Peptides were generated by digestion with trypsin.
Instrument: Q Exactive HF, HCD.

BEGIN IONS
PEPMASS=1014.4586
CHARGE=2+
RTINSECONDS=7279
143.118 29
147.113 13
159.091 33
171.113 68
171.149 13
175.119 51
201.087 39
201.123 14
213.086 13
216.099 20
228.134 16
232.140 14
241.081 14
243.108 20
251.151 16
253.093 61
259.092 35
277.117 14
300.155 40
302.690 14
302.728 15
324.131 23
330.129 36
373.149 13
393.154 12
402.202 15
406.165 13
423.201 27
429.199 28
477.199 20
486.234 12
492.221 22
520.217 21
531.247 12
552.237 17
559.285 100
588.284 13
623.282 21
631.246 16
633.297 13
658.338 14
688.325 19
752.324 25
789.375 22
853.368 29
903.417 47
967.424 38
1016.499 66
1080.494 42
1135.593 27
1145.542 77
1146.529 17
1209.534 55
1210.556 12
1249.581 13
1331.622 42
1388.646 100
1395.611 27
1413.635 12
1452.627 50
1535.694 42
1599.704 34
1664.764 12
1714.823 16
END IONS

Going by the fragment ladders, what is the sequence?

The precursor m/z of 1014.4586 at charge 2+ translates to a neutral mass of 2026.903 Da.

For the y series, read from the C-terminus and start from water plus a proton (19.018):
y1 175.119: +156.101 = R
y3 423.201: +248.082 = possibly M(+15.99) + T (order not shown)
y4 552.237: +129.036 = E
y5 623.282: +71.045 = A
y6 752.324: +129.042 = E
y7 853.368: +101.044 = T
y8 967.424: +114.056 = N
y9 1080.494: +113.070 = L/I
y10 1209.534: +129.040 = E
y11 1395.611: +186.077 = W
y12 1452.627: +57.016 = G
y13 1599.704: +147.077 = F
Beyond the last y ion, up to the whole peptide (MH+): 428.21 = residues left unassigned

b ions read from the N-terminal end; the starting point is a proton (1.007):
b2 171.113: +170.106 = possibly A + V, or G + L/I (order not shown)
b3 300.155: +129.042 = E
b4 429.199: +129.044 = E
b6 633.297: +204.098 = possibly F + G (order not shown)

Result: (170.106 Da)EEFGWELNTEAE(248.082 Da)R, incomplete where a mass is shown. I and L are not distinguished.

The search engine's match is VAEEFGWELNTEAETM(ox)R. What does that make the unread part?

The gap of 170.106 is VA, calculated 170.106.
The gap of 248.082 is TM(ox), calculated 248.083.
Peptide mass: 2026.894 Da (calculated).

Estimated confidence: confident
Assigned peaks: y1+ (175.119) | y3+ (423.201) | y4+ (552.237) | y5+ (623.282) | y6+ (752.324) | y7+ (853.368) | y8+ (967.424) | y9+ (1080.494) | y10+ (1209.534) | y11+ (1395.611) | y12+ (1452.627) | y13+ (1599.704) | b2+ (171.113) | b3+ (300.155) | b4+ (429.199) | b6+ (633.297) | y5-CH4SO+ (559.285) | y6-CH4SO+ (688.325) | y7-CH4SO+ (789.375) | y8-CH4SO+ (903.417) | y9-CH4SO+ (1016.499) | y10-CH4SO+ (1145.542) | y11-CH4SO+ (1331.622) | y12-CH4SO+ (1388.646) | a2+ (143.118) | AEE internal (330.129) | GWE internal (373.149) | AEEF internal (477.199) | GWEL internal (486.234) | EFGW internal (520.217) | immonium W (159.091)